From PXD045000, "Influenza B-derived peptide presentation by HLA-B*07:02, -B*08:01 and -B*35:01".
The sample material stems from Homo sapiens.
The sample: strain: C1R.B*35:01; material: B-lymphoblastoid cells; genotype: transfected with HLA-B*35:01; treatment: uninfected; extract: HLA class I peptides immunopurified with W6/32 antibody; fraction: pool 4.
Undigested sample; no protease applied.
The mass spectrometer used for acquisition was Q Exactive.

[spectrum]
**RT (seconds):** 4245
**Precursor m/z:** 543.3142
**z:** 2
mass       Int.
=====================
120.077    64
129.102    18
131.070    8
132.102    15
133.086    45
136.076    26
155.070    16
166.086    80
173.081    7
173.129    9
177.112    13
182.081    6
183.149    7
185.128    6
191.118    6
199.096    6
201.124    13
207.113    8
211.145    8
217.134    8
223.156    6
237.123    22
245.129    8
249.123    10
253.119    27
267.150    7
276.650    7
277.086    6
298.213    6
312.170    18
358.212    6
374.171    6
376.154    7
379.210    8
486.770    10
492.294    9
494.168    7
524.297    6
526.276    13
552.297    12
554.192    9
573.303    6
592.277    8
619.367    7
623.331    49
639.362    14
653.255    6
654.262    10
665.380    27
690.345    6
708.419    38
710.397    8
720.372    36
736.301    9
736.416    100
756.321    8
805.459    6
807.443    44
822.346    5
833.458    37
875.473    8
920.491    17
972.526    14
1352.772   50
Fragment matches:
- 736.416: b7
- 166.086: y1
- 623.331: internal PFLGHA
- 708.419: a7
- 665.380: b6
- 237.123: y2
- 972.526: y9
- 552.297: internal PFLGH
- 486.770: y9++
- 379.210: internal LGHA
- 875.473: y8
- 211.145: b2
- 183.149: a2
- 358.212: b3
Top candidate: IPFLGHAIAF
Reliability: 99%
Calculated mass: 1084.6070 Da | Share of listed intensity explained: 36% | From protein: Lanosterol 14-alpha demethylase (CYP51A1, Q16850) | Residues the ladder does not order: L4-H6